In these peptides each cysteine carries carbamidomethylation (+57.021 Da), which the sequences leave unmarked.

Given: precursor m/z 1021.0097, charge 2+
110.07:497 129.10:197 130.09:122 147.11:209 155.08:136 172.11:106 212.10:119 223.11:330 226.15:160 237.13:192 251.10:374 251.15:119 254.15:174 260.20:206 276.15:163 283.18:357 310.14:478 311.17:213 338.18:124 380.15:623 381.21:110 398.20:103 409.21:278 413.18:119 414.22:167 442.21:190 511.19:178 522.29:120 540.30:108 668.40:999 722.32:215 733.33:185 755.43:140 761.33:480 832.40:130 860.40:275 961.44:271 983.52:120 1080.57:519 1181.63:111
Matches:
#1 SYEMLHVTPPMSPPDVLK: almost certain
Modifications: none
Molecular formula: C92H145N21O27S2
Error: -0.6 ppm
Explained intensity: 76%
Bonds covered: 11 of 17
Interpreted peaks: 110.07: imm H; 129.10: y_1-H2O; 130.09: y_1-NH3; 147.11: y_1; 223.11: a_2; 237.13: internal HV; 251.10: b_2; 251.15: internal LH; 260.20: y_2; 310.14: internal PPD; 338.18: internal HVT; 380.15: b_3; 409.21: internal PPDV; 413.18: internal PPMS; 511.19: b_4; 522.29: internal PPDVL; 668.40: y_6; 733.33: a_6; 755.43: y_7; 761.33: b_6; 832.40: a_7; 860.40: b_7; 961.44: b_8; 983.52: y_9; 1080.57: y_10; 1181.63: y_11

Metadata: Organism: Homo sapiens. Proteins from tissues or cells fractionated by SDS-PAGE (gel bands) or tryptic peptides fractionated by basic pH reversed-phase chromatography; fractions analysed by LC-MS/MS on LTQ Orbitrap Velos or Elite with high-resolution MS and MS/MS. Sample conditions: clinical group: histologically normal; time: adult; material: CD4+ T cells; extract: basic reversed-phase peptide fractionation; method: basic reversed-phase fractionation, LTQ Orbitrap Velos; fraction: 17. Fragmentation: HCD.